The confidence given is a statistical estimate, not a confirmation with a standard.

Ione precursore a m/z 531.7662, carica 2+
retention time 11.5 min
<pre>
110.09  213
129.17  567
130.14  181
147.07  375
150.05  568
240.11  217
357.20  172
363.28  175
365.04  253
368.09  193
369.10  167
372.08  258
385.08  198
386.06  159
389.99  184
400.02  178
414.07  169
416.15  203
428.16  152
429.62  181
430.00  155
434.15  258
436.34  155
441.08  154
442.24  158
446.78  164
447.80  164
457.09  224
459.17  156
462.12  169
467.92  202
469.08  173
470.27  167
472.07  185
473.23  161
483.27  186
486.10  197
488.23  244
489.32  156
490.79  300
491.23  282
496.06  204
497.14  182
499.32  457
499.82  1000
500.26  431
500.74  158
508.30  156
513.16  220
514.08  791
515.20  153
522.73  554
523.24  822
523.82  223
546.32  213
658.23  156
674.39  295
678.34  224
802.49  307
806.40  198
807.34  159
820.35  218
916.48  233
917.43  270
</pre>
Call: QQQEM[Oxidation]LAAK
Confidence: fairly confident, 95%
Mods: oxidation on M5 | Molecular formula: C43H75N13O16S | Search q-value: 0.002 | Neutral mass: 1061.518 Da | Order taken from the database: M5-A8
Fragment ions: 147.07 (y1) | 678.34 (y6) | 806.40 (y7) | 467.92 (y8^2+) | 385.08 (b3) | 514.08 (b4) | 129.17 (y1-H2O) | 917.43 (y8-NH3) | 240.11 (b2-NH3) | 368.09 (b3-NH3) | 357.20 (a3) | 916.48 (b8 or y8-H2O) | 522.73 (parent-H2O^2+) | 515.20 (b4 isotope)

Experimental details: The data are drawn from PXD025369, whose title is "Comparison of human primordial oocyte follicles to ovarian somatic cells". Biological source: Homo sapiens. Experimental condition: clinical group: ovarian surgery patients. Cleavage enzyme: trypsin. MS instrument: Orbitrap Eclipse | fragmentation: HCD. Fragment tolerance: 0.5 m/z.